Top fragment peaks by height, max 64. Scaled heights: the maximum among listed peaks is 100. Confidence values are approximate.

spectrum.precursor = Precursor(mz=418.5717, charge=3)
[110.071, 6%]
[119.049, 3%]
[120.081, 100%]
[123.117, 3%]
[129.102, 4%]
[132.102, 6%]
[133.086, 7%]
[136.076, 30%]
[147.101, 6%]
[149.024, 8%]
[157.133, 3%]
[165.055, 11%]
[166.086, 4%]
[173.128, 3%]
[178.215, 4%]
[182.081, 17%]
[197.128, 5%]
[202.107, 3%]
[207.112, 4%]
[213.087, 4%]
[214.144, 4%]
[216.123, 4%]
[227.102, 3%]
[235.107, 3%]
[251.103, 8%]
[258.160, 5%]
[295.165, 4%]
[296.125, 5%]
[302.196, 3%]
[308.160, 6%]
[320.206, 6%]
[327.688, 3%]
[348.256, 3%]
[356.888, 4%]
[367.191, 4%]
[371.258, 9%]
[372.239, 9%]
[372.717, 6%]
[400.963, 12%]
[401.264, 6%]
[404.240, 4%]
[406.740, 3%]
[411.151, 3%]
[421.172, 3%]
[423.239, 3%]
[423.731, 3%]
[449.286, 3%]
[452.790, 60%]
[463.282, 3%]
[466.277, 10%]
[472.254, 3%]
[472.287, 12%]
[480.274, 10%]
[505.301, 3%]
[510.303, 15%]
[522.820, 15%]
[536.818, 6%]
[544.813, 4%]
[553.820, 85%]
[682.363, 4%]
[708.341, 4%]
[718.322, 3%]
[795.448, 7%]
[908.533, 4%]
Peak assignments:
y1 +Y 182.081
y2 +L 295.165
y7++ 452.790
y7+++ 302.196
y8++ +D 510.303
y9++ +S 553.820
b2 +FS 235.107
b4 +DA 421.172
b6++ +RR 367.191
b7++ +L 423.731
b8++ +L 480.274
b9++ +L 536.818
y9-H2O++ 544.813
a2 207.112
F immonium 120.081
Y immonium 136.076
ID: FSDARRLLLY [0.99]
Molecular formula: C58H92N16O15
Theoretical neutral mass: 1252.6928 Da
Explained intensity: 58%
Bonds covered: 8 of 9
Organism: Homo sapiens
Precursor neutral mass: 1252.693 Da

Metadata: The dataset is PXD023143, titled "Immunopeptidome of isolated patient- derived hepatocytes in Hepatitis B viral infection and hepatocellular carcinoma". The sample was prepared from Homo sapiens. Experimental condition: extract: HLA-I bound peptides (immunoprecipitation). Proteolytic digestion was not part of the sample preparation. How were the spectra acquired? On Orbitrap Fusion Lumos, using HCD.